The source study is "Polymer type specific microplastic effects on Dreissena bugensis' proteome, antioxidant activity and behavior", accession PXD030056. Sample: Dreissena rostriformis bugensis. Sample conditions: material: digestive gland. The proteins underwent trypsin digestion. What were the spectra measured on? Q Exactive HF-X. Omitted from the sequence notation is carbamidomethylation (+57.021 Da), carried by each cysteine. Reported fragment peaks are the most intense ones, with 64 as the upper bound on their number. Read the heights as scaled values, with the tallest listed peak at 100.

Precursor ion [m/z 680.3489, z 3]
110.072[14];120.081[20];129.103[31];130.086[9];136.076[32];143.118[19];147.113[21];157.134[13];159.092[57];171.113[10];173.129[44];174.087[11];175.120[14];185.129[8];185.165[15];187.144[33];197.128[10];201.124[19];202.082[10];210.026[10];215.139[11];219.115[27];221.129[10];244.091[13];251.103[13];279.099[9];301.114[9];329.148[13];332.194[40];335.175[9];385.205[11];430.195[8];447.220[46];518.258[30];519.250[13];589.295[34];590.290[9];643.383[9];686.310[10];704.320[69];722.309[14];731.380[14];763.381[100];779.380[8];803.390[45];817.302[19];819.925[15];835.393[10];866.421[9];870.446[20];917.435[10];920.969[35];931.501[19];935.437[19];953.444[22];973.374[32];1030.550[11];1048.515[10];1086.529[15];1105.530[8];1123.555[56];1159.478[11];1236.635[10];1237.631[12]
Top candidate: LAWVGHDSSIGIVDAAN[+0.9840]GQK [fairly confident]
Modified residues: deamidation on N17; Chemical formula: C89H139N25O30; Matched intensity: 52%; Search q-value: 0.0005; Protein match: Actin-related protein 2/3 complex subunit (DPMN_024500, A0A9D4RBN6); Protein positions: 219-238; Order taken from the database: L1-A2, W3-D7, I10-G11, G18-Q19
Peak assignments: imm. H 110.072 | y1-18 129.103 | y1-17 130.086 | internal IG-28 143.118 | y1 147.113 | a2 157.134 | imm. W 159.092 | internal IG 171.113 | internal SI-28 173.129 | b2 185.129 | internal SI 201.124 | internal N[+0.9840]GQ 301.114 | y3 332.194 | y4-17 430.195 | y4 447.220 | y5 518.258 | y6 589.295 | y7-18 686.310 | y7 704.320 | b7 779.380 | y8 803.390 | b8 866.421 | b9-18 935.437 | b9 953.444 | b10-18 1048.515 | b11 1123.555 | b12 1236.635 | b12 M+1 1237.631